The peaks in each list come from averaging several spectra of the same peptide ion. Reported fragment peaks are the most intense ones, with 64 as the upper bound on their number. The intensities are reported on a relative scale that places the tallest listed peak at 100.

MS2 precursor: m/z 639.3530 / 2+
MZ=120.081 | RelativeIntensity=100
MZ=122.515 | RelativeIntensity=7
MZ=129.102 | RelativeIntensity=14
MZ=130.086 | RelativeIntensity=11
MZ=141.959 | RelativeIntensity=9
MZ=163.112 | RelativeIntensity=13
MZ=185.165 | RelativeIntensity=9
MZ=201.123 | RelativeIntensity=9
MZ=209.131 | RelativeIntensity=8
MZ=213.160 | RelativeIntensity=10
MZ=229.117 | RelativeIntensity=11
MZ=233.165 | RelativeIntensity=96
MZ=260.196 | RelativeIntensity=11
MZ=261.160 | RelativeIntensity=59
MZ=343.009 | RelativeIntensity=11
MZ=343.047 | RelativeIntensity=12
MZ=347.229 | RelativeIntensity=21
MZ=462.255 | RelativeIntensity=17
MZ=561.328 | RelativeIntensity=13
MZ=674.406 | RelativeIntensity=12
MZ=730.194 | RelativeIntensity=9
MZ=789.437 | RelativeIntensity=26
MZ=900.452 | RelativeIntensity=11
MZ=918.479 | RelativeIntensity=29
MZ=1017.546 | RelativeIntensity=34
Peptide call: FLVEDLVDSLK, probability 99%
Modified residues: none
Explained peaks: 120.081 [imm(F)]; 233.165 [a2]; 261.160 [b2]; 1017.546 [y9]; 918.479 [y8]; 789.437 [y7]; 347.229 [y3]; 462.255 [y4]; 129.102 [y1-18]; 561.328 [y5]; 674.406 [y6]; 260.196 [y2]; 130.086 [y1-17]; 229.117 [int(VE)]; 213.160 [int(LV)]; 201.123 [int(SL)]; 185.165 [int(LV-28)]

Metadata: Sample organism: Homo sapiens. Fragmentation | HCD.